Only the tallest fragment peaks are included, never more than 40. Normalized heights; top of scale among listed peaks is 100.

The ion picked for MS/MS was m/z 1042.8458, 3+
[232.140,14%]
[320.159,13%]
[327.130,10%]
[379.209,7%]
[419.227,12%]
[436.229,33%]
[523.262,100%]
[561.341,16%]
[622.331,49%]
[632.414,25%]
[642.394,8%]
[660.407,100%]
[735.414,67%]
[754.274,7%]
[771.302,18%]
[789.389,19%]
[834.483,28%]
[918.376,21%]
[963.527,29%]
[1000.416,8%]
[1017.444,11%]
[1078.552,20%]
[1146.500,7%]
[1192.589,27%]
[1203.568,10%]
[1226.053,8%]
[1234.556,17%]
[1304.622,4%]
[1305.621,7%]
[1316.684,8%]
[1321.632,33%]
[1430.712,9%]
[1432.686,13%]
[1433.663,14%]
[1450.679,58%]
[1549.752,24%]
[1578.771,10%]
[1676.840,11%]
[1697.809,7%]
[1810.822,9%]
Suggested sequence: KITAFVPNDGC[+57.0215]LNFVEENDEVLVSGFGR
Est. probability: 99%
Alternatives: none found
Molecular formula: C138H212N36O45S; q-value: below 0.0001; From protein: Small ribosomal subunit protein uS12 (rps-23, Q19877); Location: 80-107; Species: Caenorhabditis elegans; Precursor neutral mass: 3125.516 Da; Residues the ladder does not order: K1-F5, P7-C11, G27-R28
Ions assigned: b6 = 660.407 | y5 = 523.262 | y7 = 735.414 | y13 = 1450.679 | y6 = 622.331 | y4 = 436.229 | y12 = 1321.632 | y9 = 963.527 | y8 = 834.483 | y11 = 1192.589 | a6 = 632.414 | y14 = 1549.752 | y10 = 1078.552 | b14^2+ = 789.389 | b5 = 561.341 | y13-17 = 1433.663 | y2 = 232.140 | y13-18 = 1432.686 | int. TAF = 320.159 | int. TAFV = 419.227 | b15 = 1676.840 | int. PND = 327.130 | b11 = 1203.568 | b13 = 1430.712 | b6-18 = 642.394 | b12 = 1316.684 | y3 = 379.209 | y12-17 = 1304.622

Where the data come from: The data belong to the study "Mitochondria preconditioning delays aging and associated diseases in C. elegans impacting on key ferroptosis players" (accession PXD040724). Derived from Caenorhabditis elegans. The study asks whether mild iron depletion, through frataxin silencing or the iron chelator bipyridine, protects C. elegans against hypoxia-, age- and proteotoxicity-induced neuromuscular decline, possibly by counteracting ferroptosis. Proteomics of worm lysates was used to examine the mechanism. Experimental condition: material: whole worms; extract: tryptic digest of worm lysate. Cleaved with trypsin. Spectra from Q Exactive.